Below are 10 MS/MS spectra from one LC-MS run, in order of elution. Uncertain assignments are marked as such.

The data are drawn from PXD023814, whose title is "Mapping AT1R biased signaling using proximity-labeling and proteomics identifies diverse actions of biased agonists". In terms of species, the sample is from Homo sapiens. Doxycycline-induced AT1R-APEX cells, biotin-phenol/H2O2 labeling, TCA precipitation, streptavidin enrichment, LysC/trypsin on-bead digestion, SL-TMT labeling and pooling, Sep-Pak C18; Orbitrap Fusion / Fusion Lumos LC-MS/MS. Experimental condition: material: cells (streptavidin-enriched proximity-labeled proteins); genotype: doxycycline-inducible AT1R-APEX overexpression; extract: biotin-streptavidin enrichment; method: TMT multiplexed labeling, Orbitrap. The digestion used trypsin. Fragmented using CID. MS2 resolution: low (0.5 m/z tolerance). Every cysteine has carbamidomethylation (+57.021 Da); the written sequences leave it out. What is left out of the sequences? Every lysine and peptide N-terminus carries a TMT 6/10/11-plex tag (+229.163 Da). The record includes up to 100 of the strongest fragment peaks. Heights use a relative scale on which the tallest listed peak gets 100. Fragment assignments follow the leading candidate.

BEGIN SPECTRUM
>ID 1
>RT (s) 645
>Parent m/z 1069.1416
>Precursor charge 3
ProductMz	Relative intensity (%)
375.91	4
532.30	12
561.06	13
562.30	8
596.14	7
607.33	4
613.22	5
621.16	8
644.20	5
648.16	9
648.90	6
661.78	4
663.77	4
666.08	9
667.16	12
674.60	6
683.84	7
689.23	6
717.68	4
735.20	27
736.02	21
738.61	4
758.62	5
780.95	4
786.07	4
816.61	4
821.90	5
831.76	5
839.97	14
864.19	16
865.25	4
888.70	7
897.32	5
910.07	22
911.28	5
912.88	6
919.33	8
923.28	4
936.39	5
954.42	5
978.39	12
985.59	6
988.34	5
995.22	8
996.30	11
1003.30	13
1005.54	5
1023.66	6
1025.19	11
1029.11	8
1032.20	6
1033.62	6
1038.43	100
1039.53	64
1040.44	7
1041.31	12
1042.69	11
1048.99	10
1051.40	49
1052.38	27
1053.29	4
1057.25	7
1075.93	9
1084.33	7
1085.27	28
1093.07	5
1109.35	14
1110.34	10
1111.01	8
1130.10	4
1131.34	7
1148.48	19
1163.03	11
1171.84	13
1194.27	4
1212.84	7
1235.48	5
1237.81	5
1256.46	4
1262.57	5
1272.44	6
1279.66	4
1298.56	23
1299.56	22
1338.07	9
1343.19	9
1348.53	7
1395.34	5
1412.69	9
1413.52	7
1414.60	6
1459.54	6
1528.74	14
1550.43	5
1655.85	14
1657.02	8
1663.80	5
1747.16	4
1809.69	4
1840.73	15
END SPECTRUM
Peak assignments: 532.30 (b3), 561.06 (y6), 648.16 (y7), 735.20 (y8), 839.97 (y16^2), 864.19 (y9), 865.25 (y9 iso1), 897.32 (y17^2), 954.42 (y18^2), 978.39 (y10-17), 995.22 (y10), 1038.43 (b7), 1039.53 (b7 iso1), 1048.99 (b16^2), 1084.33 (y20^2), 1109.35 (y11), 1110.34 (y11 iso1), 1148.48 (y21^2), 1171.84 (b18^2), 1279.66 (b20^2), 1298.56 (b9), 1299.56 (b9 iso1), 1412.69 (b10), 1413.52 (b10 iso1), 1550.43 (y15), 1655.85 (b12), 1657.02 (b12 iso1), 1840.73 (b14)
Possible peptides:
* QSSYSQQPYNN[Deamidated]QGQQQNMESSGSQGGR (50%)
* QSSYSQQPYN[Deamidated]NQGQQQNMESSGSQGGR (20%)
* QSSYSQQPYNNQ[Deamidated]GQQQNMESSGSQGGR (15%)
Measured neutral mass: 3204.403 Da

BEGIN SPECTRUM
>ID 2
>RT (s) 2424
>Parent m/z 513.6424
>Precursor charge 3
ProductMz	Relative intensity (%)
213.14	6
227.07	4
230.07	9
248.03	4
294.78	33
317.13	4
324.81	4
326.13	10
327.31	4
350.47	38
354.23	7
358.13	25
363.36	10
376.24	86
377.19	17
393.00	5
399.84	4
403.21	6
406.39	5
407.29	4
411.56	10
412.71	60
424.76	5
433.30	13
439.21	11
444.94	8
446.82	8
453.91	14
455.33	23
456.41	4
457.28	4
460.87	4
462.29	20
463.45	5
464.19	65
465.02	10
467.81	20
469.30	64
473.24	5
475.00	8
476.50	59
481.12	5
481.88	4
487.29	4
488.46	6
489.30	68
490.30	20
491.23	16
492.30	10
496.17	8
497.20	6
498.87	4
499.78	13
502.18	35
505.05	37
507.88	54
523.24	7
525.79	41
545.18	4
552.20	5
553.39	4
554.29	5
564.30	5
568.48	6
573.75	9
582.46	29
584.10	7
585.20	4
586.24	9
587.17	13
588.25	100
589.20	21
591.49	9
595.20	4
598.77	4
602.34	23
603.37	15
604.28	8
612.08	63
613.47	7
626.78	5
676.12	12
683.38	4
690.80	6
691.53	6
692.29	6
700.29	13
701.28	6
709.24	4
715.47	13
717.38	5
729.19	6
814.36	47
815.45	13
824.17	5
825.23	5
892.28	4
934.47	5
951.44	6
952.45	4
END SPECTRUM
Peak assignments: 358.13 (y4^2 or y1-18), 376.24 (y1), 377.19 (y1 iso1), 412.71 (b5^2), 464.19 (y6^2), 469.30 (b6^2), 489.30 (y2), 490.30 (y2 iso1), 507.88 (prec-18^3), 525.79 (b7^2), 582.46 (b8^2), 602.34 (y3), 612.08 (b3), 709.24 (b4), 715.47 (y4)
Possible peptides:
* MNHPDLLIK (98%)
Modified residues: only the fixed ones; Theoretical neutral mass: 1537.9056 Da; Error: -0.2 ppm; Explained intensity: 40%; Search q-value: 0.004; Measured neutral mass: 1537.905 Da

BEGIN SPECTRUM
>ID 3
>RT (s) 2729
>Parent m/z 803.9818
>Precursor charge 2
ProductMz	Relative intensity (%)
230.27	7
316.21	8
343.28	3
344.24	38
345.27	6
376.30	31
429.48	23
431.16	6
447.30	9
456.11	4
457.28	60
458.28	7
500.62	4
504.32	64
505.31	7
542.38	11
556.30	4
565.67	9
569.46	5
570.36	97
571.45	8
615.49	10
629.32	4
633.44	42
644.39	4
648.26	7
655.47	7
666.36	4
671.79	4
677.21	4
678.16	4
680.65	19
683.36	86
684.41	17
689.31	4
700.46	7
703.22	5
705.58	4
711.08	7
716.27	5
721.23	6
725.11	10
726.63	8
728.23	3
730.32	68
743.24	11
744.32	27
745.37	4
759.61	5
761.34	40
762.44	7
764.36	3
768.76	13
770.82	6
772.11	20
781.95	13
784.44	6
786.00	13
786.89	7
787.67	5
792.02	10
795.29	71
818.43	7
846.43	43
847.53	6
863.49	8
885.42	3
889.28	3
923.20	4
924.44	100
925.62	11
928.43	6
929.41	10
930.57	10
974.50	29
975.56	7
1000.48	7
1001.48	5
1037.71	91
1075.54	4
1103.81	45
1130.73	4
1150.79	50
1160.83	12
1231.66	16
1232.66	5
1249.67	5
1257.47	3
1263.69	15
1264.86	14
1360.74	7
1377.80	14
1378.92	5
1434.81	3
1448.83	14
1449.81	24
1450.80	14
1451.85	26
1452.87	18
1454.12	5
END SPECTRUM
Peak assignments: 316.21 (a1), 344.24 (b1), 376.30 (y1), 429.48 (a2 or y2-18), 447.30 (y2), 457.28 (b2), 458.28 (b2 iso1), 504.32 (y3), 505.31 (y3 iso1), 542.38 (a3), 570.36 (b3), 571.45 (b3 iso1), 615.49 (y4-18), 633.44 (y4), 655.47 (a4), 666.36 (b4-17), 683.36 (b4), 684.41 (b4 iso1), 744.32 (y5-17), 745.37 (y5-17 iso1), 761.34 (y5), 762.44 (y5 iso1), 795.29 (prec-18^2), 846.43 (b5), 847.53 (b5 iso1), 924.44 (y6), 925.62 (y6 iso1), 974.50 (b6), 975.56 (b6 iso1), 1037.71 (y7), 1103.81 (b7), 1150.79 (y8), 1160.83 (b8), 1231.66 (b9), 1232.66 (b9 iso1), 1263.69 (y9), 1264.86 (y9 iso1)
Possible peptides:
* NLLLYQEGAK (99%)
Modified residues: only the fixed ones; Theoretical neutral mass: 1605.9496 Da; Error: -0.3 ppm; Explained intensity: 67%; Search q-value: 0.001; Measured neutral mass: 1605.949 Da

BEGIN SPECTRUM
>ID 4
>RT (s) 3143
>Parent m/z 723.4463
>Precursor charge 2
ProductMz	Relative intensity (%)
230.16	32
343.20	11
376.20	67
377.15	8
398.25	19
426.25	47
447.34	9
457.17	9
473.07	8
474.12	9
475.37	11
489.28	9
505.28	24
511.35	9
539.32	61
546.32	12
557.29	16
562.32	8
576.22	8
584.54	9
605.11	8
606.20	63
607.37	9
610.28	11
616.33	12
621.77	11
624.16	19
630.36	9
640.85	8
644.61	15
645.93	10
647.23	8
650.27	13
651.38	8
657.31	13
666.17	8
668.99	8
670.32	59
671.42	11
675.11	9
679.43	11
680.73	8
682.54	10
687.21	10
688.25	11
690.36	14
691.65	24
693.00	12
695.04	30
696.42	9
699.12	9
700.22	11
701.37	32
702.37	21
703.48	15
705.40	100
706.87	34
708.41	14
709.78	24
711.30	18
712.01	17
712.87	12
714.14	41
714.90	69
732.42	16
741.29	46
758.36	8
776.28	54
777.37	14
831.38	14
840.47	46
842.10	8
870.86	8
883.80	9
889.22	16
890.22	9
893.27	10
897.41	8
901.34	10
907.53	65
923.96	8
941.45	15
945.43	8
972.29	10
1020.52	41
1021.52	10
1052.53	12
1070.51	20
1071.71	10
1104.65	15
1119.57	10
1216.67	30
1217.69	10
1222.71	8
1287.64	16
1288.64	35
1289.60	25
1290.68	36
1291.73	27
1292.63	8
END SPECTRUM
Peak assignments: 376.20 (y1), 377.15 (y1 iso1), 398.25 (a2), 426.25 (b2), 505.28 (y2), 511.35 (a3), 539.32 (b3), 606.20 (y3), 607.37 (y3 iso1), 670.32 (b4), 671.42 (b4 iso1), 705.40 (y4), 714.14 (prec-18^2), 741.29 (b5), 758.36 (y5-18), 776.28 (y5), 777.37 (y5 iso1), 840.47 (b6), 907.53 (y6), 941.45 (b7), 1020.52 (y7), 1021.52 (y7 iso1), 1052.53 (b8-18), 1070.51 (b8), 1119.57 (y8)
Possible peptides:
* PVLMAVTEK (99%)
Modified residues: only the fixed ones; Theoretical neutral mass: 1444.8729 Da; Error: +3.5 ppm; Explained intensity: 44%; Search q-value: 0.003; Measured neutral mass: 1444.878 Da

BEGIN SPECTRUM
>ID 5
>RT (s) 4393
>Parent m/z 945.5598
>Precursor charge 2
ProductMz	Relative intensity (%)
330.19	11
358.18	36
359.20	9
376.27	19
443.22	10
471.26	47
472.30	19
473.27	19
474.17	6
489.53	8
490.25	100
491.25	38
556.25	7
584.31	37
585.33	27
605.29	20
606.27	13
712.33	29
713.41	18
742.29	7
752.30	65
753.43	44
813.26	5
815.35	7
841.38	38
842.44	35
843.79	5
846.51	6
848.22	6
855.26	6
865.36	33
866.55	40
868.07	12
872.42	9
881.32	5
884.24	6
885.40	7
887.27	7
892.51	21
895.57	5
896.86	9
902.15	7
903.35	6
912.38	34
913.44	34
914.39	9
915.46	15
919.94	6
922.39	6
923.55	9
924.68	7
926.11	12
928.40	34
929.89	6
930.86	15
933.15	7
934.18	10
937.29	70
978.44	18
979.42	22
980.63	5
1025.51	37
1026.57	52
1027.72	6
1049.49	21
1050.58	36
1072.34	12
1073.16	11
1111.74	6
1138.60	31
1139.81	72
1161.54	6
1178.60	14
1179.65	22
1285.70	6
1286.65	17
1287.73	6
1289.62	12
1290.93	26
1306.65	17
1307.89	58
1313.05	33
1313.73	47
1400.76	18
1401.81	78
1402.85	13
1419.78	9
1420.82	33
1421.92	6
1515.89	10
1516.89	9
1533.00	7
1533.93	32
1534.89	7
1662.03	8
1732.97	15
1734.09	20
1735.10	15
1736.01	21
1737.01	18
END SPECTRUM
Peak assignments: 330.19 (a1), 358.18 (b1), 376.27 (y1), 443.22 (a2), 471.26 (b2), 472.30 (b2 iso1), 490.25 (y2), 491.25 (y2 iso1), 556.25 (a3), 584.31 (b3), 605.29 (y3), 712.33 (b4), 752.30 (y4), 813.26 (a5), 841.38 (b5), 865.36 (y5), 912.38 (b6), 937.29 (prec-17^2), 978.44 (y6), 1025.51 (b7), 1049.49 (y7), 1138.60 (b8), 1161.54 (y8-17), 1178.60 (y8), 1285.70 (b9), 1289.62 (y9-17), 1306.65 (y9), 1400.76 (b10), 1419.78 (y10)
Possible peptides:
* QLIQEALIFDNK (99%)
Modified residues: only the fixed ones; Theoretical neutral mass: 1889.1028 Da; Error: +1.2 ppm; Explained intensity: 39%; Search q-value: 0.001; Measured neutral mass: 1889.105 Da

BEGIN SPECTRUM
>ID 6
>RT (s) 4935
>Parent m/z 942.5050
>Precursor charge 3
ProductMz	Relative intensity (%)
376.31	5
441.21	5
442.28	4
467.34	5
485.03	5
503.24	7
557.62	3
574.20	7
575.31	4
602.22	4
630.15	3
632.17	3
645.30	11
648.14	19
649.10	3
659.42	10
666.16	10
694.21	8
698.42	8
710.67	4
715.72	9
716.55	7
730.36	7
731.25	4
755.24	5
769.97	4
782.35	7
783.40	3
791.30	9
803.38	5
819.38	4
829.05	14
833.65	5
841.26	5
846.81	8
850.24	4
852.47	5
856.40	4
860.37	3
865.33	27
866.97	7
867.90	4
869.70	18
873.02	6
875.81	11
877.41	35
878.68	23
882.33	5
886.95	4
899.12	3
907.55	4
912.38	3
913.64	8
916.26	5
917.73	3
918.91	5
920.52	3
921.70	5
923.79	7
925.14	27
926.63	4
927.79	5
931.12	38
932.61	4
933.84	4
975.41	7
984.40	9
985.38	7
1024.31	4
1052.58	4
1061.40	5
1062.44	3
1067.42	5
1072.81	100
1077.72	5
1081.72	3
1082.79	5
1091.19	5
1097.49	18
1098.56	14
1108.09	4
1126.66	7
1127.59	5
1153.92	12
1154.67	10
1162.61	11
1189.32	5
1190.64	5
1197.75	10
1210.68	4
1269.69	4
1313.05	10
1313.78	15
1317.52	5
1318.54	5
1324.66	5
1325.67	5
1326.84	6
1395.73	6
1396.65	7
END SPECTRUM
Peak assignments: 503.24 (y4), 602.22 (b3), 645.30 (y6), 659.42 (b9^2), 698.42 (y13^2), 730.36 (b4), 731.25 (b4 iso1), 782.35 (y7), 783.40 (y7 iso1), 860.37 (b5-17), 865.33 (b13^2), 877.41 (b5), 984.40 (y9), 985.38 (y9 iso1), 1097.49 (y10), 1098.56 (y10 iso1), 1210.68 (y11), 1324.66 (y12), 1325.67 (y12 iso1), 1395.73 (y13)
Possible peptides:
* VLCQFPSQQIANILDSHAATLNR (99%)
Modified residues: only the fixed ones; Theoretical neutral mass: 2824.4857 Da; Error: +2.6 ppm; Explained intensity: 23%; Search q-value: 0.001; Measured neutral mass: 2824.493 Da

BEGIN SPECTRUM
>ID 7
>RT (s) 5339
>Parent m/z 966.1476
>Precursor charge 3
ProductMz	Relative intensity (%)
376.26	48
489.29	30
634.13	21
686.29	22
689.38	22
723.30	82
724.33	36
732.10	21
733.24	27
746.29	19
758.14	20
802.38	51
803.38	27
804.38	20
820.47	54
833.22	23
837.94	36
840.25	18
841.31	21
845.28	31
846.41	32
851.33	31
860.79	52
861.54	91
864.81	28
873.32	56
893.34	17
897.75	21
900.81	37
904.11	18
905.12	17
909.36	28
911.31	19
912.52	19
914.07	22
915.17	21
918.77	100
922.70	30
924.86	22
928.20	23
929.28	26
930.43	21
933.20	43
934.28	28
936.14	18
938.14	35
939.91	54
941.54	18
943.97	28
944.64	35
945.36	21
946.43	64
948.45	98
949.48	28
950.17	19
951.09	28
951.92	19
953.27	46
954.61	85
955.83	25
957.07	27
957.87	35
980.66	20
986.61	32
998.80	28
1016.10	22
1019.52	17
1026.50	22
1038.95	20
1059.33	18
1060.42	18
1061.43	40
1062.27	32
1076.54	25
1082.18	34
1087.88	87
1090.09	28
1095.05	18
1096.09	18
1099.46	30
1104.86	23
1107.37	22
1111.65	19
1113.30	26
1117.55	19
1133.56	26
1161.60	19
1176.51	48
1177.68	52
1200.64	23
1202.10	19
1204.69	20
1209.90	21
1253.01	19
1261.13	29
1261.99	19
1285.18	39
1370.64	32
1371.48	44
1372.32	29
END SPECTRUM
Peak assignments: 376.26 (y1), 489.29 (y2), 689.38 (b4), 723.30 (y4), 724.33 (y4 iso1), 746.29 (b5), 845.28 (b6), 860.79 (y14^2), 918.77 (y15^2), 946.43 (b7), 1026.50 (y17^2), 1061.43 (b8), 1062.27 (b8 iso1), 1087.88 (b19^2), 1133.56 (y7), 1176.51 (b9), 1204.69 (b21^2), 1261.13 (b22^2)
Possible peptides:
* VSCLGVTDDGMAVATGSWDSFLK with a sodium ion in place of a proton (+21.982 Da); the site is not settled (90%)
Measured neutral mass: 2895.421 Da

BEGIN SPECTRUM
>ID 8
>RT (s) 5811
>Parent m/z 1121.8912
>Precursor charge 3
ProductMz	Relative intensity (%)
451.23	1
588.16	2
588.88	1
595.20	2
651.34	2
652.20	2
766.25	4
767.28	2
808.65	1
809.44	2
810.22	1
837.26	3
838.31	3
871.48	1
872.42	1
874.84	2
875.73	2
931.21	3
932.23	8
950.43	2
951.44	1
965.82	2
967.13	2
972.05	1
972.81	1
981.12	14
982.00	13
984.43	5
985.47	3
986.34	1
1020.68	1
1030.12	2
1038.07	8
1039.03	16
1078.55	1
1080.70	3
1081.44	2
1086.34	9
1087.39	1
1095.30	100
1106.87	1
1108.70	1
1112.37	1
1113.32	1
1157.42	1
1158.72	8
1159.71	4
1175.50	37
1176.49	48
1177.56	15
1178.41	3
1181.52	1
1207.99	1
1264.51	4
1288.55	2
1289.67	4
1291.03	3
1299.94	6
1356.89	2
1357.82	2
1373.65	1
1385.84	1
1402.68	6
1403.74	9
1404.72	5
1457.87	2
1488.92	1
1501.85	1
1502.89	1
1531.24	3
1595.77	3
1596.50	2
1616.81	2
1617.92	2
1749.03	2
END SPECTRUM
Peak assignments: 766.25 (y6), 767.28 (y6 iso1), 809.44 (b11^2), 837.26 (y7), 874.84 (b12^2), 932.23 (b13^2 or y8-18), 950.43 (y8), 951.44 (y8 iso1), 981.12 (b14^2), 984.43 (b6), 985.47 (b6 iso1), 1086.34 (b16-18^2 or b16-17^2), 1095.30 (b16^2), 1175.50 (y10), 1264.51 (b19^2), 1288.55 (y11), 1402.68 (y12), 1531.24 (b24^2)
Possible peptides:
* HLDYLIQCTN[Deamidated]EMNVNIPQLADSLFER (80%)
* HLDYLIQ[Deamidated]CTNEMNVNIPQLADSLFER (10%)
Measured neutral mass: 3362.652 Da

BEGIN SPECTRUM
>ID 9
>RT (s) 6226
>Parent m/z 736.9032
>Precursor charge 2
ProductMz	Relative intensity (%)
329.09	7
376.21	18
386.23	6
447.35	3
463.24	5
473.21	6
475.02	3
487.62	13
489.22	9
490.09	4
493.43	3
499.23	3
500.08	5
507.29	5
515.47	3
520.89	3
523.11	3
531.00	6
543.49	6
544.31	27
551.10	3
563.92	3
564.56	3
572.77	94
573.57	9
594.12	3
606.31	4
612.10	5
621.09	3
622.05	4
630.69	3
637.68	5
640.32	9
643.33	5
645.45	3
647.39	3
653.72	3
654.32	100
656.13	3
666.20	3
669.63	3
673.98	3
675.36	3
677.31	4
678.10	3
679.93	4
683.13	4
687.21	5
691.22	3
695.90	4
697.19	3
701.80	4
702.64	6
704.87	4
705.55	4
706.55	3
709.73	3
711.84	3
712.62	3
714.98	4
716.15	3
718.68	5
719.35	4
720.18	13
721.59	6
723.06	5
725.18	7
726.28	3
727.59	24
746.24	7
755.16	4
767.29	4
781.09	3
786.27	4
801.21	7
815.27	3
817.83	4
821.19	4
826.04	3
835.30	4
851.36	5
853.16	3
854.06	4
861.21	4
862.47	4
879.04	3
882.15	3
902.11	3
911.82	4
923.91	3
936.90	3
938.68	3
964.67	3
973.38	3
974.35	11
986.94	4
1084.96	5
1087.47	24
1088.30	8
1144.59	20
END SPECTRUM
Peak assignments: 329.09 (y2), 386.23 (y3), 499.23 (y4), 647.39 (b4), 973.38 (y8), 974.35 (b7), 1087.47 (b8), 1088.30 (b8 iso1), 1144.59 (b9)
Possible peptides:
* AAQFVDLLGYF (90%)
Modified residues: only the fixed ones; Theoretical neutral mass: 1471.7914 Da; Error: +0.3 ppm; Explained intensity: 12%; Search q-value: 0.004; Measured neutral mass: 1471.792 Da

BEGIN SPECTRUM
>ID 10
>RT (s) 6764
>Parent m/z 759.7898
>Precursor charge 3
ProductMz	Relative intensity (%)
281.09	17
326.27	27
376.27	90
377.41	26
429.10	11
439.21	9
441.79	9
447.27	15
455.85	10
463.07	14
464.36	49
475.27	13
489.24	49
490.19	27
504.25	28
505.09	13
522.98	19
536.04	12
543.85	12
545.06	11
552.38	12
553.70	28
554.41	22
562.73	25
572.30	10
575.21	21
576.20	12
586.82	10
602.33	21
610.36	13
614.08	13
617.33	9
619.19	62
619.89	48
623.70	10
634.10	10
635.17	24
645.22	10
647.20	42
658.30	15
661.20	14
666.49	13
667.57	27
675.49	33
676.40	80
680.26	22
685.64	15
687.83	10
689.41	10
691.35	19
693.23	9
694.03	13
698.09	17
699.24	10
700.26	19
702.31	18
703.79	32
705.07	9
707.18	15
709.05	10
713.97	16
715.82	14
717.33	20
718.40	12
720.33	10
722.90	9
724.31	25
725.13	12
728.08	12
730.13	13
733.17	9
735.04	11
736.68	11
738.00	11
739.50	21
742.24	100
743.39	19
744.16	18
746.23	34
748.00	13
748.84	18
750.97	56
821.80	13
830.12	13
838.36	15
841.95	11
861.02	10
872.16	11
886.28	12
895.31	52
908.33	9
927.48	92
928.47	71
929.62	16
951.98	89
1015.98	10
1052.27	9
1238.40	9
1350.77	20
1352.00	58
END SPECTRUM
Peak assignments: 376.27 (y1), 377.41 (y1 iso1), 464.36 (y6^2), 489.24 (y2), 562.73 (b8^2), 602.33 (y3), 619.19 (b9^2), 717.33 (y4), 724.31 (b11^2), 838.36 (b13^2), 895.31 (b14^2), 927.48 (y6), 951.98 (b15^2), 1350.77 (b10)
Possible peptides:
* AFLEGFTELLPIDLIK (90%)
Modified residues: only the fixed ones; Theoretical neutral mass: 2276.3438 Da; Error: +1.7 ppm; Explained intensity: 28%; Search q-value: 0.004; Measured neutral mass: 2276.348 Da